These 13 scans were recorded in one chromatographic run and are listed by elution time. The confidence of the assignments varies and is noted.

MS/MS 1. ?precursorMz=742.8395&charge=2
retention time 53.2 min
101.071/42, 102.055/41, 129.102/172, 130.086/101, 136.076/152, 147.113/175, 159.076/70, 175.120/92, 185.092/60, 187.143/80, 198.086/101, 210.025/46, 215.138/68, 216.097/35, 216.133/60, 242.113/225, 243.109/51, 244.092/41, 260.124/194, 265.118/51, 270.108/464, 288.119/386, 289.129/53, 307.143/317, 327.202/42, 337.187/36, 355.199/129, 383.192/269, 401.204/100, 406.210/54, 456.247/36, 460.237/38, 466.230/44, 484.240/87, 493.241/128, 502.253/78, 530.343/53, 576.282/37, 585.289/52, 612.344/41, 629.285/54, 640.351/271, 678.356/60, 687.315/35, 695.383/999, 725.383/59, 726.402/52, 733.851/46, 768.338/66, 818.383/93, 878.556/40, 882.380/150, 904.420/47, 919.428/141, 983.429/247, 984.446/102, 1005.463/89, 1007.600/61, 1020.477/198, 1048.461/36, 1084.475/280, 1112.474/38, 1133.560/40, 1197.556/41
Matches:
1. TGT(fo)LTTNQM(ox)SVC(cam)K (50%)
2. (fo)-TGTLTTNQM(ox)SVC(cam)K (35%)
Protein match: Sarcoplasmic/endoplasmic reticulum calcium ATPase 1 (Atp2a1, Q8R429)
Fragment matches (top candidate):
- 101.071: imm Q
- 129.102: y1-H2O
- 130.086: y1-NH3
- 147.113: y1
- 159.076: b2
- 187.143: int. LT-CO
- 198.086: int. TN-H2O
- 215.138: int. LT
- 216.097: int. TN
- 243.109: int. NQ
- 260.124: a3
- 270.108: b3-H2O
- 288.119: b3
- 307.143: y2
- 383.192: b4-H2O
- 401.204: b4
- 406.210: y3
- 484.240: b5-H2O
- 493.241: y4
- 502.253: b5
- 576.282: y5-CH4SO
- 585.289: b6-H2O
- 768.338: y6
- 818.383: y7-CH4SO
- 882.380: y7
- 919.428: y8-CH4SO
- 983.429: y8
- 1020.477: y9-CH4SO
- 1084.475: y9
- 1133.560: y10-CH4SO
- 1197.556: y10

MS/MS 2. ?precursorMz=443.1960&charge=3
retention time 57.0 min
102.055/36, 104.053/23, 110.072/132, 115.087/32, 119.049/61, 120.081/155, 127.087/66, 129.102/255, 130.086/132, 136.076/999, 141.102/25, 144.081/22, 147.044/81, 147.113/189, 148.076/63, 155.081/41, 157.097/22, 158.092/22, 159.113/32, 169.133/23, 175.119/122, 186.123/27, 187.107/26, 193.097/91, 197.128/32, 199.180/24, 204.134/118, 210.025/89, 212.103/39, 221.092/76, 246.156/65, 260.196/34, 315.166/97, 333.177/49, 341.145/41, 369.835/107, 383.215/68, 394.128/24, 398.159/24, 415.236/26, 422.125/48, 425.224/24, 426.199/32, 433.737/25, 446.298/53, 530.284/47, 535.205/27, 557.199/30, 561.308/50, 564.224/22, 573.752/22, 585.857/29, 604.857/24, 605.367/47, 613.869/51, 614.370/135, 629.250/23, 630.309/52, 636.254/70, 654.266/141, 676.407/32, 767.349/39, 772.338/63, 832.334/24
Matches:
1. YGPNELPAEEGK plus an aluminium ion in place of three protons (+23.958 Da), site not determined (90%)
Protein match: Sarcoplasmic/endoplasmic reticulum calcium ATPase 1 (Atp2a1, Q8R429)
Fragment matches:
- 102.055: imm E
- 127.087: int. GP-CO
- 129.102: y1-H2O
- 130.086: y1-NH3
- 136.076: imm Y
- 147.113: y1
- 155.081: int. GP
- 186.123: y2-H2O
- 187.107: y2-NH3
- 193.097: a2
- 204.134: y2
- 212.103: int. PN
- 221.092: b2
- 315.166: y3-H2O
- 333.177: y3
- 341.145: int. PNE
- 369.835: y10^3+
- 573.752: y11-H2O^2+
- 636.254: y6-H2O
- 654.266: y6
- 767.349: y7

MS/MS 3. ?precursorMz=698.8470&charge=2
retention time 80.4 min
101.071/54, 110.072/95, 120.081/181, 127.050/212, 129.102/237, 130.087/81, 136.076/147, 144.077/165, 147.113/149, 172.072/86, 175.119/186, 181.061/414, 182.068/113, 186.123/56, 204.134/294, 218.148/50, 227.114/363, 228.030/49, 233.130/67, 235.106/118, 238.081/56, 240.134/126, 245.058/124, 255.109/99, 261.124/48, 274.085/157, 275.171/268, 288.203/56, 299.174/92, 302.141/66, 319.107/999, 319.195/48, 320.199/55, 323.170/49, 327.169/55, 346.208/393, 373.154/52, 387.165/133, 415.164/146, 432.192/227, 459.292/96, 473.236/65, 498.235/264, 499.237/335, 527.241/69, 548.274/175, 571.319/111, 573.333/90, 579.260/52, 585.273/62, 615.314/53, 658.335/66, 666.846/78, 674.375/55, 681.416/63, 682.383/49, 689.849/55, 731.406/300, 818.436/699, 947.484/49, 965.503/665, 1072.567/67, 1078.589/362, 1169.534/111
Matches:
1. (cam)-NM(ox)LFSGTNIAAGK (90%)
Mods: carbamidomethylation on the N-terminus and oxidation on M2; Monoisotopic mass: 1395.6817 Da
Fragment matches:
- 120.081: imm F
- 129.102: y1-H2O
- 130.087: y1-NH3
- 144.077: a1
- 147.113: y1
- 172.072: b1
- 186.123: y2-H2O
- 204.134: y2
- 235.106: int. FS
- 255.109: b2-CH4SO
- 275.171: y3
- 319.107: b2
- 346.208: y4
- 415.164: b3-NH3
- 432.192: b3
- 459.292: y5
- 573.333: y6
- 579.260: b4
- 666.846: precursor-CH4SO^2+
- 689.849: precursor-H2O^2+
- 731.406: y8
- 818.436: y9
- 965.503: y10
- 1078.589: y11

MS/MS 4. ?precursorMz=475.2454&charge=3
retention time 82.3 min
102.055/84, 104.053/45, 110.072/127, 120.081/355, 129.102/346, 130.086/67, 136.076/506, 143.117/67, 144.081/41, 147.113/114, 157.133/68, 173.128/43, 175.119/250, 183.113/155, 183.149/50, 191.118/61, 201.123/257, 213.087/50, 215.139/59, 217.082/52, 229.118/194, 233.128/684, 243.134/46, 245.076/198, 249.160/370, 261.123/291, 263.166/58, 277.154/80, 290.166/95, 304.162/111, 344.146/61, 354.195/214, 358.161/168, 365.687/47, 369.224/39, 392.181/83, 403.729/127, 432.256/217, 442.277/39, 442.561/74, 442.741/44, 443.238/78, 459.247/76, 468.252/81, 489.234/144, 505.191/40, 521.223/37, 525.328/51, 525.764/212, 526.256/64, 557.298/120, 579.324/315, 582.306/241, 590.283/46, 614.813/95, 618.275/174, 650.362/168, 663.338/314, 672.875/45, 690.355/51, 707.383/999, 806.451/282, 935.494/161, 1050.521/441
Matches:
1. PYIDEVGAFKER (99%)
Mods: none; Monoisotopic mass: 1422.7143 Da; Protein match: Myelin protein P0 (Mpz, P27573)
Fragment matches:
- 102.055: imm E
- 120.081: imm F
- 136.076: imm Y
- 175.119: y1
- 201.123: int. ID-CO
- 217.082: int. DE-CO
- 229.118: int. ID
- 233.128: a2
- 245.076: int. DE
- 249.160: int. YI-CO
- 261.123: b2
- 277.154: int. YI
- 290.166: y4^2+
- 304.162: y2
- 344.146: int. DEV
- 354.195: y6^2+
- 358.161: int. IDE
- 392.181: int. YID
- 403.729: y7^2+
- 432.256: y3
- 459.247: y8-H2O^2+
- 468.252: y8^2+
- 489.234: b4
- 521.223: int. YIDE
- 525.764: y9^2+
- 579.324: y4
- 582.306: y10^2+
- 590.283: a5
- 618.275: b5
- 650.362: y5
- 690.355: y6-NH3
- 707.383: y6
- 806.451: y7
- 935.494: y8
- 1050.521: y9

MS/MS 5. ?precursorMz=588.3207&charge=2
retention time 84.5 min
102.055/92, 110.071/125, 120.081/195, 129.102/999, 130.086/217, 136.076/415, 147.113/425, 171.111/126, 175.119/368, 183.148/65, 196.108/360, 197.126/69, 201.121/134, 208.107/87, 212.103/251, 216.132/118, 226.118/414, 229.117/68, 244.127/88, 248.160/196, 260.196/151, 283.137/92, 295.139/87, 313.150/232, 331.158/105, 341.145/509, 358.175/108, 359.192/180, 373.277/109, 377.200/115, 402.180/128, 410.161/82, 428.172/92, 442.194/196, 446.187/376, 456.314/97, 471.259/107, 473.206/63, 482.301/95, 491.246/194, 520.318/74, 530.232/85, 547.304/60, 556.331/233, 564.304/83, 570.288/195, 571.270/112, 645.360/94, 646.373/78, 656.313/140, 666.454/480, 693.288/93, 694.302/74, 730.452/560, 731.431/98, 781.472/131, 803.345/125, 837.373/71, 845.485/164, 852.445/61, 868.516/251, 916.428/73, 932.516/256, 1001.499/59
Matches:
1. (fo)-SKSDPIM(ox)LLK (85%)
Mods: formylation on the N-terminus and oxidation on M7; Monoisotopic mass: 1174.6268 Da; Protein match: Pyruvate dehydrogenase E1 component subunit alpha, somatic form, mitochondrial (Pdha1, P35486)
Fragment matches:
- 129.102: y1-H2O
- 130.086: y1-NH3
- 147.113: y1
- 216.132: a2
- 226.118: b2-H2O
- 244.127: b2
- 260.196: y2
- 313.150: b3-H2O
- 331.158: b3
- 358.175: int. PIM(ox)
- 373.277: y3
- 402.180: b7^2+
- 428.172: b4-H2O
- 446.187: b4
- 456.314: y4-CH4SO
- 471.259: int. PIM(ox)L
- 473.206: int. DPIM(ox)
- 520.318: y4
- 656.313: b6
- 666.454: y6-CH4SO
- 730.452: y6
- 781.472: y7-CH4SO
- 803.345: b7
- 845.485: y7
- 852.445: b8-CH4SO
- 916.428: b8
- 932.516: y8

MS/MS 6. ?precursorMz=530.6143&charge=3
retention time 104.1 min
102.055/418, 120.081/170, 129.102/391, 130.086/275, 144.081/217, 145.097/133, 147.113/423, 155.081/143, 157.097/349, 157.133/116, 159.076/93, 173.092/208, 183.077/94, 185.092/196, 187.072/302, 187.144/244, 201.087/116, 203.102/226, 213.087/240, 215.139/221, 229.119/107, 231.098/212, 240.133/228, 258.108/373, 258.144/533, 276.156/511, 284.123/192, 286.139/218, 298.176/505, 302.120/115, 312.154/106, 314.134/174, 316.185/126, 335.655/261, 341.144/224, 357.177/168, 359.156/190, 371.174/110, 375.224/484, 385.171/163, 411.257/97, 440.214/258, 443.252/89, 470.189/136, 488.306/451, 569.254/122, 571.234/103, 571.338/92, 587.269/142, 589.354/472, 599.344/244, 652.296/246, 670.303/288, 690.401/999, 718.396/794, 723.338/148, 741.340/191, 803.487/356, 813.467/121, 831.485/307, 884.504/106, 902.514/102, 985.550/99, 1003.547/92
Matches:
1. VGEATETALT(fo)TLVEK (85%)
Mods: formylation on T10; Monoisotopic mass: 1588.8196 Da; Protein match: Sarcoplasmic/endoplasmic reticulum calcium ATPase 1 (Atp2a1, Q8R429)
Fragment matches:
- 102.055: imm E
- 129.102: a2
- 130.086: y1-NH3
- 145.097: int. AT-CO
- 147.113: y1
- 155.081: int. AT-H2O
- 157.097: b2
- 159.076: int. GE-CO
- 173.092: int. AT
- 183.077: int. EA-H2O
- 187.072: int. GE
- 187.144: int. TL-CO
- 201.087: int. EA
- 203.102: int. TE-CO
- 213.087: int. TE-H2O
- 215.139: int. TL
- 229.119: int. VE
- 231.098: int. TE
- 258.108: int. GEA
- 258.144: a3
- 276.156: y2
- 286.139: b3
- 357.177: b4
- 359.156: int. GEAT
- 375.224: y3
- 440.214: b5-H2O
- 443.252: y8-NH3^2+
- 488.306: y4
- 569.254: b6-H2O
- 571.338: y5-H2O
- 587.269: b6
- 589.354: y5
- 670.303: b7-H2O
- 718.396: y6
- 741.340: b8-H2O
- 813.467: y7-H2O
- 831.485: y7
- 884.504: y8-H2O
- 902.514: y8
- 985.550: y9-H2O

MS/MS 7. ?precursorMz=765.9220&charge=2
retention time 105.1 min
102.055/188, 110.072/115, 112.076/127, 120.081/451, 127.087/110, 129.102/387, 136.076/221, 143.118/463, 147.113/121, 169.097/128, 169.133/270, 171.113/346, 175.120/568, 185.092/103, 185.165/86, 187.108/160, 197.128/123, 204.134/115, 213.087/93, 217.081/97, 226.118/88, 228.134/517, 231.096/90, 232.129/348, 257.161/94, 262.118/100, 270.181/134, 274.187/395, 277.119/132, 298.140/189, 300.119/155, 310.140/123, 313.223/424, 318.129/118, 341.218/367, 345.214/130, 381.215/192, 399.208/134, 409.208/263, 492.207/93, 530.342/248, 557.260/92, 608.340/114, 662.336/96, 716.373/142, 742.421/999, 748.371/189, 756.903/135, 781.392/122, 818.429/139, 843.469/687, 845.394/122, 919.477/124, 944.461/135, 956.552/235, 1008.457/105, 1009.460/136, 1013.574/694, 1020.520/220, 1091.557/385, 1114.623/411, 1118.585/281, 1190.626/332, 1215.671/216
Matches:
1. AVGIVATTGVS(fo)TEIGK (35%)
2. AVGIVATTGVST(fo)EIGK (20%)
Fragment matches (top candidate):
- 102.055: imm E
- 129.102: y1-H2O
- 143.118: a2
- 147.113: y1
- 171.113: b2
- 187.108: y2-NH3
- 204.134: y2
- 228.134: b3
- 270.181: int. VGI
- 313.223: a4
- 341.218: b4
- 662.336: y6
- 818.429: y8
- 919.477: y9
- 1020.520: y10
- 1091.557: y11
- 1190.626: y12

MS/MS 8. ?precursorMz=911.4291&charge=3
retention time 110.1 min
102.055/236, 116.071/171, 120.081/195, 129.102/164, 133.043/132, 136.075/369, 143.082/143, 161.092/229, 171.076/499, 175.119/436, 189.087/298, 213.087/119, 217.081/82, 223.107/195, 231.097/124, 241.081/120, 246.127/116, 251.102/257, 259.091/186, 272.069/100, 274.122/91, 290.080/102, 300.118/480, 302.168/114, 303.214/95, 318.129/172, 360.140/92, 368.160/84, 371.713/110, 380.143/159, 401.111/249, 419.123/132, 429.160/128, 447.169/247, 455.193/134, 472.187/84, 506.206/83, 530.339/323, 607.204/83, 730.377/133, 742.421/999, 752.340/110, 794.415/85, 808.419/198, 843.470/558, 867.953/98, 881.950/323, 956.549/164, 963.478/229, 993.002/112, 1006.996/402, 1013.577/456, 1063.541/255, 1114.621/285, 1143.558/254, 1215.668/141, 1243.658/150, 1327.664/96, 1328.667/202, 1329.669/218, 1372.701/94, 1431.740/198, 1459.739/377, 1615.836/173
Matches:
1. STEEC(cam)LSYFGVSET(fo)TGLTPDQVKR (60%)
2. STEEC(cam)LSYFGVS(fo)ETTGLTPDQVKR (25%)
Protein match: Sarcoplasmic/endoplasmic reticulum calcium ATPase 1 (Atp2a1, Q8R429)
Fragment matches (top candidate):
- 102.055: imm E
- 120.081: imm F
- 133.043: imm C(cam)
- 136.075: imm Y
- 161.092: a2
- 171.076: b2-H2O
- 175.119: y1
- 189.087: b2
- 213.087: int. PD
- 217.081: int. SE
- 223.107: int. SY-CO
- 231.097: int. TE
- 241.081: int. EE-H2O
- 246.127: int. C(cam)L-CO
- 251.102: int. SY
- 259.091: int. EE
- 272.069: int. EC(cam)-H2O
- 274.122: int. C(cam)L
- 290.080: int. EC(cam)
- 300.118: b3-H2O
- 303.214: y2
- 318.129: b3
- 360.140: int. TEE
- 368.160: int. YFG
- 371.713: y6^2+
- 401.111: int. EEC(cam)-H2O
- 419.123: int. EEC(cam)
- 429.160: b4-H2O
- 447.169: b4
- 455.193: int. SYFG
- 530.339: y4
- 607.204: b5
- 730.377: y13^2+
- 742.421: y6
- 808.419: y15^2+
- 843.470: y7
- 881.950: y16^2+
- 956.549: y8
- 963.478: y17^2+
- 1006.996: y18^2+
- 1013.577: y9
- 1063.541: y19^2+
- 1114.621: y10
- 1143.558: y20^2+
- 1243.658: y11
- 1372.701: y12
- 1459.739: y13
- 1615.836: y15

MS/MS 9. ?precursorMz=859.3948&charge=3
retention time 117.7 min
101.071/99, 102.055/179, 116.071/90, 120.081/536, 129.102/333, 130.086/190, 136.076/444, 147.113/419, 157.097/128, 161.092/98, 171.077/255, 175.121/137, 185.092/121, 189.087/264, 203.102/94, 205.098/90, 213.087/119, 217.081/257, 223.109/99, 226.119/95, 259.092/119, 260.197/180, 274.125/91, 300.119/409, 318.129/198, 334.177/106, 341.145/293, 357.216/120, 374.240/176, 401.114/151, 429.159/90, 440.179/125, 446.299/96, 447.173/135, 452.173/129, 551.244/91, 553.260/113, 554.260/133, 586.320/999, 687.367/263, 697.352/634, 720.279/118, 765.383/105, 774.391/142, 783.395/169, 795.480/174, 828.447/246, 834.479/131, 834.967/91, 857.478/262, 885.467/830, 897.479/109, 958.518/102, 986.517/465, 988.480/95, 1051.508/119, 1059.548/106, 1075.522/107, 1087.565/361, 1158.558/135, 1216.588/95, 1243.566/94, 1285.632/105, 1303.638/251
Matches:
1. STEEC(cam)LSYFGVSETTGLT(fo)PDQVK (30%)
2. STEEC(cam)LSYFGVSETT(fo)GLTPDQVK (15%)
Fragment matches (top candidate):
- 101.071: imm Q
- 102.055: imm E
- 120.081: imm F
- 129.102: y1-H2O
- 130.086: y1-NH3
- 136.076: imm Y
- 147.113: y1
- 157.097: int. GV
- 161.092: a2
- 171.077: b2-H2O
- 185.092: int. PD-CO
- 189.087: b2
- 203.102: int. TT
- 205.098: int. FG
- 213.087: int. PD
- 217.081: int. SE
- 259.092: int. EE
- 300.119: b3-H2O
- 318.129: b3
- 341.145: int. PDQ
- 357.216: y3-NH3
- 374.240: y3
- 429.159: b4-H2O
- 447.173: b4
- 586.320: y5
- 697.352: y6-H2O
- 828.447: y7
- 885.467: y8
- 986.517: y9
- 1087.565: y10
- 1285.632: y12-H2O
- 1303.638: y12

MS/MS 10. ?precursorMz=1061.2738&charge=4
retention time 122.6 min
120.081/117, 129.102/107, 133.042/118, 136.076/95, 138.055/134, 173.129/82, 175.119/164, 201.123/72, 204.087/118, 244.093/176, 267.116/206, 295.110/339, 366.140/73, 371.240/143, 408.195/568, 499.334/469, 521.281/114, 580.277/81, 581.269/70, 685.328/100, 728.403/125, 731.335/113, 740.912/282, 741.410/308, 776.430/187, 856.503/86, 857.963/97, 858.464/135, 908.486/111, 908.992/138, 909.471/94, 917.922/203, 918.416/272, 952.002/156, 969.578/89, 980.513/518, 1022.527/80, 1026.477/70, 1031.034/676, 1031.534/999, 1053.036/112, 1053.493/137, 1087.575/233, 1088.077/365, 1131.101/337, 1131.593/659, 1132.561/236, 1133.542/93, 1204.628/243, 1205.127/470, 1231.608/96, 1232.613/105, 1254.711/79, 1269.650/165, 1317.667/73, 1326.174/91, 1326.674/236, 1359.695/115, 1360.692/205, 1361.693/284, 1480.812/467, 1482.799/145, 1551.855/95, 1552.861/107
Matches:
1. M(ox)FIIDKVD(-h2o)GDVC(cam)SLNEFSITGSTYAPEGEVLKNDKPVR (25%)
2. M(ox)FIIDKVDGD(-h2o)VC(cam)SLNEFSITGSTYAPEGEVLKNDKPVR (25%)
3. M(ox)FIID(-h2o)KVDGDVC(cam)SLNEFSITGSTYAPEGEVLKNDKPVR (25%)
Fragment matches (top candidate):
- 120.081: imm F
- 133.042: imm C(cam)
- 136.076: imm Y
- 173.129: int. SL-CO
- 175.119: y1
- 201.123: int. SL
- 244.093: int. NE
- 267.116: a2
- 295.110: b2
- 371.240: y3
- 408.195: b3
- 499.334: y4
- 521.281: b4
- 728.403: y6
- 731.335: b13-NH3^2+
- 740.912: y13^2+
- 741.410: y13^2+ isotope
- 776.430: y14^2+
- 856.503: y7
- 857.963: y15^2+
- 858.464: y15^2+ isotope
- 908.486: y16^2+
- 908.992: y16^2+ isotope
- 917.922: b16^2+
- 918.416: b16^2+ isotope
- 952.002: y17^2+
- 969.578: y8
- 980.513: y18^2+
- 1022.527: y19-NH3^2+
- 1031.034: y19^2+
- 1031.534: y19^2+ isotope
- 1087.575: y20^2+
- 1088.077: y20^2+ isotope
- 1131.101: y21^2+
- 1133.542: b20-NH3^2+
- 1204.628: y22^2+
- 1205.127: y22^2+ isotope
- 1231.608: b11
- 1232.613: b11 isotope
- 1254.711: y11
- 1317.667: y24-NH3^2+
- 1326.174: y24^2+
- 1326.674: y24^2+ isotope
- 1480.812: y13
- 1551.855: y14
- 1552.861: y14 isotope

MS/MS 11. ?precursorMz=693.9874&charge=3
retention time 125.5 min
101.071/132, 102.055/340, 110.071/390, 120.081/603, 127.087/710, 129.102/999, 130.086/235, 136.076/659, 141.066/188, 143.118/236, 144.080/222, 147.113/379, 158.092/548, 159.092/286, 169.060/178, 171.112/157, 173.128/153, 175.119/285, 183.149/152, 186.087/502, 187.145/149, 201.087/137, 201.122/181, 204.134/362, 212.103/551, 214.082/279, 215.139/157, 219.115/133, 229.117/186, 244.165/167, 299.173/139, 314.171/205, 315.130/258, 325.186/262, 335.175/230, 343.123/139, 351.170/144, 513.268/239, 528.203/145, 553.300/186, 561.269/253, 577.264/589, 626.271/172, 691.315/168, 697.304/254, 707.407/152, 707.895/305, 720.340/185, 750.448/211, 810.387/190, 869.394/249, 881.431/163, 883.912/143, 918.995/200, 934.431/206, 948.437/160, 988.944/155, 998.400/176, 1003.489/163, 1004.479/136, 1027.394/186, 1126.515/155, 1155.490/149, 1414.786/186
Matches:
1. (fo)-NAENAIEALKEYEPEM(ox)GK (40%)
2. (fo)-NAENAIEALKEYEP(ox)EMGK (40%)
Fragment matches (top candidate):
- 102.055: imm E
- 129.102: y1-H2O
- 130.086: y1-NH3
- 136.076: imm Y
- 147.113: y1
- 186.087: a2
- 204.134: y2
- 214.082: b2
- 299.173: int. NAI
- 314.171: int. AIE
- 315.130: a3
- 343.123: b3
- 351.170: y3
- 513.268: y5-CH4SO
- 528.203: b5
- 577.264: y5
- 720.340: y12^2+
- 998.400: y8
- 1126.515: y9

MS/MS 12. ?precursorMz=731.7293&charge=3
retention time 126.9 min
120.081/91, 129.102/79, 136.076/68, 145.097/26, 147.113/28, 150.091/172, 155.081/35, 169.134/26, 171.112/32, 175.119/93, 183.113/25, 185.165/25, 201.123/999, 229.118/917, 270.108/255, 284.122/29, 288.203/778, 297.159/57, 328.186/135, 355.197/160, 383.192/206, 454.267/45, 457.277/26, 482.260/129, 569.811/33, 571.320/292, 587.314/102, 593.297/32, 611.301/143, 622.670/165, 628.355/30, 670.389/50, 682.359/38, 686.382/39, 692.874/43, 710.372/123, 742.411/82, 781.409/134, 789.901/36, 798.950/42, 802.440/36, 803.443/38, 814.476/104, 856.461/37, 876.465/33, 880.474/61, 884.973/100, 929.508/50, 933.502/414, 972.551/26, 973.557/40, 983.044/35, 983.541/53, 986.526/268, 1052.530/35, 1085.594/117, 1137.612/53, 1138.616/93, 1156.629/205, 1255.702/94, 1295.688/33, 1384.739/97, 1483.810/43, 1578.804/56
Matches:
1. DIVPGDIVEVAVGDKVP(ox)ADIR (35%)
2. DIVPGDIVEVAVGDKVP(ox)ADLR (35%)
Fragment matches (top candidate):
- 155.081: int. PG
- 171.112: int. VA
- 175.119: y1
- 201.123: a2
- 229.118: b2
- 270.108: int. PGD
- 288.203: y2
- 328.186: b3
- 383.192: int. PGDI
- 454.267: a5
- 482.260: b5
- 569.811: y11-H2O^2+
- 587.314: y5
- 611.301: int. PGDIVE
- 622.670: y18^3+
- 628.355: y12^2+
- 686.382: y6
- 692.874: y13^2+
- 710.372: b7
- 742.411: y14^2+
- 798.950: y15^2+
- 814.476: y7
- 856.461: y16^2+
- 876.465: y17-NH3^2+
- 884.973: y17^2+
- 929.508: y8
- 933.502: y18^2+
- 983.044: y19^2+
- 983.541: y19^2+ isotope
- 986.526: y9
- 1085.594: y10
- 1138.616: y11-H2O
- 1156.629: y11
- 1255.702: y12
- 1384.739: y13
- 1483.810: y14

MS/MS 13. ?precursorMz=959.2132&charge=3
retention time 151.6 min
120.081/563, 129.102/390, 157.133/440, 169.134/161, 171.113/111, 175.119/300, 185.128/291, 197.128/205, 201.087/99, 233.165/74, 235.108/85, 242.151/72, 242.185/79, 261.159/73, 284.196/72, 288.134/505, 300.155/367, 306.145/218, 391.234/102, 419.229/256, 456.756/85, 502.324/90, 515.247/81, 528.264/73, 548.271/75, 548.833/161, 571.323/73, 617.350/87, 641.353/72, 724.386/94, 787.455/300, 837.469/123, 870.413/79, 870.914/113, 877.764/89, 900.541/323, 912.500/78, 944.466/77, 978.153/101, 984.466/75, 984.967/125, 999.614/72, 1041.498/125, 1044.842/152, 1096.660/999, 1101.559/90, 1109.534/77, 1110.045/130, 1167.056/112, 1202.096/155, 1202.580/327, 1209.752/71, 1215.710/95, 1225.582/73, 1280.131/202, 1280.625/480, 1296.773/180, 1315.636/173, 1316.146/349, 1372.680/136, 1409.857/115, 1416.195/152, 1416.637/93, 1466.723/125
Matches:
1. ALDFTQW(kyn)LM(ox)VLKISLPVIGLDELLK (85%)
Mods: oxidation to kynurenine on W7 and oxidation on M9; Monoisotopic mass: 2874.6180 Da; Protein match: Sarcoplasmic/endoplasmic reticulum calcium ATPase 1 (Atp2a1, Q8R429)
Fragment matches:
- 120.081: imm F
- 129.102: y1-H2O
- 157.133: a2
- 185.128: b2
- 242.185: y2-H2O
- 284.196: int. IGL
- 300.155: b3
- 502.324: y4
- 548.271: b5
- 548.833: y10^2+
- 617.350: y5
- 787.455: y7
- 900.541: y8
- 999.614: y9
- 1096.660: y10
- 1209.752: y11
- 1225.582: b10
- 1296.773: y12
- 1409.857: y13

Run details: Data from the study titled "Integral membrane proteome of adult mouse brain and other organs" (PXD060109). The sample was obtained from Mus musculus. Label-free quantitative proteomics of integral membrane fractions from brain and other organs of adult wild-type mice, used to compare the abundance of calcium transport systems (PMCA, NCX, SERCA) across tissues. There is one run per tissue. The sample: genotype: wild type; material: skeletal muscle; extract: integral membrane fraction (carbonate-extracted); time: adult. Digestion enzyme: trypsin.